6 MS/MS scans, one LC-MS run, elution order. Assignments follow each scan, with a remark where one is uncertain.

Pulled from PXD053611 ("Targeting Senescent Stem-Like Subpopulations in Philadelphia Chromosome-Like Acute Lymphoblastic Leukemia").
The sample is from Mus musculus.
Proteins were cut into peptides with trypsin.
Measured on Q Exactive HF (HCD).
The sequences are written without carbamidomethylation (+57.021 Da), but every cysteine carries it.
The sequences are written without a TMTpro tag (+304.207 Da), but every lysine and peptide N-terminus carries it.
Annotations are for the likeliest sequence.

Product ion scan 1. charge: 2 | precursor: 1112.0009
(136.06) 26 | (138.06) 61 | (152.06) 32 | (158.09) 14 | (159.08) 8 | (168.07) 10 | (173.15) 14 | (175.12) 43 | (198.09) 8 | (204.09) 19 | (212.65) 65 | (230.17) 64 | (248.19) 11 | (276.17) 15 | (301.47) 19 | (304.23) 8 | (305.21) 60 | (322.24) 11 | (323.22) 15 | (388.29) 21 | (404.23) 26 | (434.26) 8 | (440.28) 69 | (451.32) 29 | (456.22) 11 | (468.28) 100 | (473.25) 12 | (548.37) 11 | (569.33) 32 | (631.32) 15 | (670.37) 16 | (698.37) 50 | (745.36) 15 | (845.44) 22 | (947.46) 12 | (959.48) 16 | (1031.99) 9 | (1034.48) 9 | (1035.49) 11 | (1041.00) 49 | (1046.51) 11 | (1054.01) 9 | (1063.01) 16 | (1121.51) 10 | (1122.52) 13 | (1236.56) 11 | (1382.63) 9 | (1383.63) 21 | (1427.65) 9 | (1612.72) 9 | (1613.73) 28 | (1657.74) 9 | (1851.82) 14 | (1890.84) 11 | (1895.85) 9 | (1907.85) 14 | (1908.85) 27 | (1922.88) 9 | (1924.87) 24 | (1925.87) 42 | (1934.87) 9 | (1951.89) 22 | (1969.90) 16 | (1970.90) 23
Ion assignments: 175.12 [y1] | 276.17 [y2] | 404.23 [y3] | 468.28 [b1] | 569.33 [b2] | 698.37 [b3] | 845.44 [b4] | 959.48 [b5] | 1046.51 [b6] | 158.09 [y1-NH3] | 473.25 [y4-H3PO4] | 631.32 [y6-H3PO4] | 440.28 [a1] | 670.37 [a3] | 305.21 [cleaved tag]
Hits:
1) YTEFNSSTTGTGTS[+79.9663]QTR isolated at M+1 (prob. 0.90)

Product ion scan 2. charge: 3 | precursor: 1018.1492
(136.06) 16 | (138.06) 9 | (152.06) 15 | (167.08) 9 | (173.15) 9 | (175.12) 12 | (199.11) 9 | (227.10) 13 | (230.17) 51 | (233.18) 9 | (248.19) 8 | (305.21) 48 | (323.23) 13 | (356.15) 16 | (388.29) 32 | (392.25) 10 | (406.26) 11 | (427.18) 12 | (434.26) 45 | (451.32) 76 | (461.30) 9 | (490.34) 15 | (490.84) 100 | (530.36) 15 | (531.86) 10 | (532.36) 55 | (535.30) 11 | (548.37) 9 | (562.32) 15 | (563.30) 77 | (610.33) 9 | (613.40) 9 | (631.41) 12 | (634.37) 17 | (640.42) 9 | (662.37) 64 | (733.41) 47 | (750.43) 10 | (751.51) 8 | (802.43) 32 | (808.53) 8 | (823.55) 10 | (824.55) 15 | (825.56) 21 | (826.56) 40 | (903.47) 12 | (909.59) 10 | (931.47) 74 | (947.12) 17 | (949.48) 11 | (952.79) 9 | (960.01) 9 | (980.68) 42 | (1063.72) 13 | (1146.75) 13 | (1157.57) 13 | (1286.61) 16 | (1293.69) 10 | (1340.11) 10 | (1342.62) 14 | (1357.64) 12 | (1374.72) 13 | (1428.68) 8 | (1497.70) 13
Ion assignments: 451.32 [y1] | 980.68 [y3] | 490.84 [y3 2+] | 434.26 [b1] | 563.30 [b2] | 662.37 [b3] | 733.41 [b4] | 1063.72 [y4-H3PO4] | 532.36 [y4-H3PO4 2+] | 631.41 [y6-H3PO4 2+] | 750.43 [y8-H3PO4 2+] | 802.43 [b5-H3PO4] | 931.47 [b6-H3PO4] | 1157.57 [b8-H3PO4] | 1286.61 [b9-H3PO4] | 1357.64 [b10-H3PO4] | 1428.68 [b11-H3PO4] | 406.26 [a1] | 535.30 [a2] | 634.37 [a3] | 199.11 [internal PT] | 227.10 [internal EP] | 356.15 [internal EPE] | 427.18 [internal PEEA] | 530.36 [internal PK] | 305.21 [cleaved tag]
Hits:
1) EEVAS[+79.9663]EPEEAAS[+79.9663]PTT[+79.9663]PKK (prob. 0.85)

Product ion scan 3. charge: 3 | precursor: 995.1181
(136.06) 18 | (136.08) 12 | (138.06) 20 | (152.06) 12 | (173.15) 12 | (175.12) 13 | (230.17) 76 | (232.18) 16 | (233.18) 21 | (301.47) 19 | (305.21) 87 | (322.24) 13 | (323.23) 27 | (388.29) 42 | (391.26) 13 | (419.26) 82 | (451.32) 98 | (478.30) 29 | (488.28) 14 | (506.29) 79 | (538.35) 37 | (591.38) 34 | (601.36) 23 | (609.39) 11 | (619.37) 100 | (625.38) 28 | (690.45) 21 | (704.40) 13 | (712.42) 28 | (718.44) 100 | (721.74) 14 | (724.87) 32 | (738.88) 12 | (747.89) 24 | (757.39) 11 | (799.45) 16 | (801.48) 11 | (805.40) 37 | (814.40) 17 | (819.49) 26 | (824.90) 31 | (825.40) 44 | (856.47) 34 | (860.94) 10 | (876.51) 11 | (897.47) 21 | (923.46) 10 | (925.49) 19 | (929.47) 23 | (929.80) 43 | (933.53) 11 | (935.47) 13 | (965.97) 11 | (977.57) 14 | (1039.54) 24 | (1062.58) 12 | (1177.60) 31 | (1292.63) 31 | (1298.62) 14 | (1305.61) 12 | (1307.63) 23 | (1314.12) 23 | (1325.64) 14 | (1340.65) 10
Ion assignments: 451.32 [y1] | 538.35 [y2] | 625.38 [y3] | 712.42 [y4] | 799.45 [y5] | 856.47 [y6] | 419.26 [b1] | 506.29 [b2] | 619.37 [b3] | 718.44 [b4] | 819.49 [b5] | 876.51 [b6] | 933.53 [b7] | 1062.58 [b8] | 1177.60 [b9] | 1292.63 [b10] | 724.87 [b11 2+] | 925.49 [y7-H3PO4] | 1039.54 [y8-H3PO4] | 488.28 [b2-H2O] | 601.36 [b3-H2O] | 801.48 [b5-H2O] | 824.90 [b13-H3PO4 2+] | 391.26 [a1] | 478.30 [a2] | 591.38 [a3] | 690.45 [a4] | 305.21 [cleaved tag] | 825.40 [b13-H3PO4 2+ isotope]
Hits:
1) NSLVTGGEDDRMS[+79.9663]VNS[+79.9663]GSSSSK isolated at M+1 (prob. 0.98)

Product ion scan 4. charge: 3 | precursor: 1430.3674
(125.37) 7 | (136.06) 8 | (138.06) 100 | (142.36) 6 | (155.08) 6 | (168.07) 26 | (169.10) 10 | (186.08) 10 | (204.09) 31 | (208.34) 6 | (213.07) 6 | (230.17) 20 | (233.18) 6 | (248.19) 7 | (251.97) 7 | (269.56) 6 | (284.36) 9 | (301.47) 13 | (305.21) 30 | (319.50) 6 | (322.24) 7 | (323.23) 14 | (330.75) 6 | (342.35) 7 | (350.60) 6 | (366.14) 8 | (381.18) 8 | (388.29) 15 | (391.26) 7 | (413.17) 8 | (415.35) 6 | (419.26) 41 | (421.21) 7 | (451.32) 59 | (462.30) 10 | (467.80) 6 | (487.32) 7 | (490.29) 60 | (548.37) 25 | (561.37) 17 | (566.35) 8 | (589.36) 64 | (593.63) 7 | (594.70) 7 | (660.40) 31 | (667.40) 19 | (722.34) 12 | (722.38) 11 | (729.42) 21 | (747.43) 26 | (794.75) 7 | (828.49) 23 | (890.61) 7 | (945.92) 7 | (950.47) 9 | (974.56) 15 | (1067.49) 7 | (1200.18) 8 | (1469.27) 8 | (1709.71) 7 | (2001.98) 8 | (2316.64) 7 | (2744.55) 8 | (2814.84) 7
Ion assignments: 451.32 [y1] | 566.35 [y2] | 667.40 [y3] | 419.26 [b1] | 490.29 [b2] | 589.36 [b3] | 660.40 [b4] | 747.43 [b5] | 974.56 [b7] | 729.42 [b5-H2O] | 828.49 [b6-H2O] | 391.26 [a1] | 462.30 [a2] | 561.37 [a3] | 305.21 [cleaved tag]
Hits:
1) NAVASVQNGPGGGTSSSSIGNASKSDES[+79.9663]GAEETDK isolated at M+1 (prob. 0.25)
2) NAVASVQNGPGGGTS[+79.9663]SSSIGNASKSDESGAEETDK isolated at M+1 (prob. 0.10)
3) NAVASVQNGPGGGTSS[+79.9663]SSIGNASKSDESGAEETDK isolated at M+1 (prob. 0.10)
4) NAVASVQNGPGGGTSSS[+79.9663]SIGNASKSDESGAEETDK isolated at M+1 (prob. 0.10)
The doubt is over which residue is modified.

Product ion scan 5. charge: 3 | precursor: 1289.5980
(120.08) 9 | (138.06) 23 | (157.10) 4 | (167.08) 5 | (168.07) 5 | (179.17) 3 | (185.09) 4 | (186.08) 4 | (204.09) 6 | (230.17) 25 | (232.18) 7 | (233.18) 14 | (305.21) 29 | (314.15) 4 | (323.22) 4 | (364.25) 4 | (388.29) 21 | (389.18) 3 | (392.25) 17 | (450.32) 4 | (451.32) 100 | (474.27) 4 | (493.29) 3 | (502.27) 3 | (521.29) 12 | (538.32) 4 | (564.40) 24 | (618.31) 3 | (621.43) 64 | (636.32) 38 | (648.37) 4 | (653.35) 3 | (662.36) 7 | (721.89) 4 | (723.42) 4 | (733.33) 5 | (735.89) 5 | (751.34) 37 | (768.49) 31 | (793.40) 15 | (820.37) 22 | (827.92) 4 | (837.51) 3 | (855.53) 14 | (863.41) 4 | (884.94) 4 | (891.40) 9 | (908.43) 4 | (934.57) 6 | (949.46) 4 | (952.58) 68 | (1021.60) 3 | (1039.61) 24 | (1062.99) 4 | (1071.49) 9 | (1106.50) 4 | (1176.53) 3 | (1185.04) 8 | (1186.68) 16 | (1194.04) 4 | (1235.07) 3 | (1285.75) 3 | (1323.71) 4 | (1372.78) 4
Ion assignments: 451.32 [y1] | 564.40 [y2] | 621.43 [y3] | 768.49 [y4] | 855.53 [y5] | 952.58 [y6] | 392.25 [b1] | 521.29 [b2] | 636.32 [b3] | 751.34 [b4] | 837.51 [y5-H2O] | 934.57 [y6-H2O] | 618.31 [b3-H2O] | 733.33 [b4-H2O] | 820.37 [b5-H3PO4] | 891.40 [b6-H3PO4] | 1323.71 [b7-H3PO4] | 662.36 [b7-H3PO4 2+] | 735.89 [b8-H3PO4 2+] | 793.40 [b9-H3PO4 2+] | 364.25 [a1] | 493.29 [a2] | 157.10 [internal PS-CO] | 167.08 [internal PS-H2O] | 185.09 [internal PS] | 389.18 [internal PSFG] | 502.27 [internal PSFGL] | 120.08 [imm(F)] | 305.21 [cleaved tag]
Hits:
1) SEDDS[+79.9663]AKFDSNEEDTAS[+79.9663]VFAPSFGLK isolated at M+1 (prob. 0.50)
2) SEDDS[+79.9663]AKFDS[+79.9663]NEEDTASVFAPSFGLK isolated at M+1 (prob. 0.20)
3) SEDDS[+79.9663]AKFDSNEEDT[+79.9663]ASVFAPSFGLK isolated at M+1 (prob. 0.20)
The doubt is over which residue is modified.

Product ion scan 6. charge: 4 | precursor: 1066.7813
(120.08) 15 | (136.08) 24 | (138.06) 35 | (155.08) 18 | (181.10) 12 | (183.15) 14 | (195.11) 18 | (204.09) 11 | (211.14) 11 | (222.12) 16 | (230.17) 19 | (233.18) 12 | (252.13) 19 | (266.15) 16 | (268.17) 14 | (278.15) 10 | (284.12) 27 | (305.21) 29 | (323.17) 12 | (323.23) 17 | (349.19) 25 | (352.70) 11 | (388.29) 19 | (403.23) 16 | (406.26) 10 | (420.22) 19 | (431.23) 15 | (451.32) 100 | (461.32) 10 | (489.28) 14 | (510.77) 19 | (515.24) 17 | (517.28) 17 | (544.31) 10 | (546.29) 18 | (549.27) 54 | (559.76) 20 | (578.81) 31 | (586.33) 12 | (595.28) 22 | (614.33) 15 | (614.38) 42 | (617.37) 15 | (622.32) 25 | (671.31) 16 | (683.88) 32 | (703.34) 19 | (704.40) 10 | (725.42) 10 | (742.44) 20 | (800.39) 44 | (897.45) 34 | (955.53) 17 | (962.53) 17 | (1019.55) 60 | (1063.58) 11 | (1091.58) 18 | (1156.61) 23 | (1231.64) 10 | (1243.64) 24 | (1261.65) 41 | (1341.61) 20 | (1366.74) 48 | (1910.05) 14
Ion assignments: 451.32 [y1] | 614.38 [y2] | 742.44 [y3] | 962.53 [y5] | 1019.55 [y6] | 1156.61 [y7] | 578.81 [y7 2+] | 1366.74 [y9] | 683.88 [y9 2+] | 1910.05 [y14] | 955.53 [y14 2+] | 461.32 [b1] | 559.76 [b8 2+] | 595.28 [b9 2+] | 725.42 [y3-NH3] | 617.37 [b3-H3PO4] | 704.40 [b4-H3PO4] | 352.70 [b4-H3PO4 2+] | 515.24 [b7-H2O 2+] | 510.77 [b8-H3PO4 2+] | 1091.58 [b9-H3PO4] | 546.29 [b9-H3PO4 2+] | 155.08 [internal PG] | 183.15 [internal PL-CO] | 195.11 [internal PP] | 211.14 [internal PL] | 252.13 [internal PPG] | 266.15 [internal PPA] | 268.17 [internal PLG] | 284.12 [internal PAD] | 323.17 [internal GPPA] | 349.19 [internal PPPG] | 420.22 [internal PGPPA] | 431.23 [internal PLGY] | 517.28 [internal PPGPPA] | 544.31 [internal PLGYL] | 549.27 [internal PPAPAD] | 136.08 [imm(Y)] | 305.21 [cleaved tag]
Hits:
1) RSS[+79.9663]SSSAAAST[+79.9663]PPPGPPAPADPLGYLPLHGGYQYK isolated at M+1 (prob. 0.25)
2) RS[+79.9663]SSSSAAAST[+79.9663]PPPGPPAPADPLGYLPLHGGYQYK isolated at M+1 (prob. 0.25)
3) RSSS[+79.9663]SSAAAST[+79.9663]PPPGPPAPADPLGYLPLHGGYQYK isolated at M+1 (prob. 0.20)
4) RSS[+79.9663]SSSAAAS[+79.9663]TPPPGPPAPADPLGYLPLHGGYQYK isolated at M+1 (prob. 0.05)
The doubt is over which residue is modified.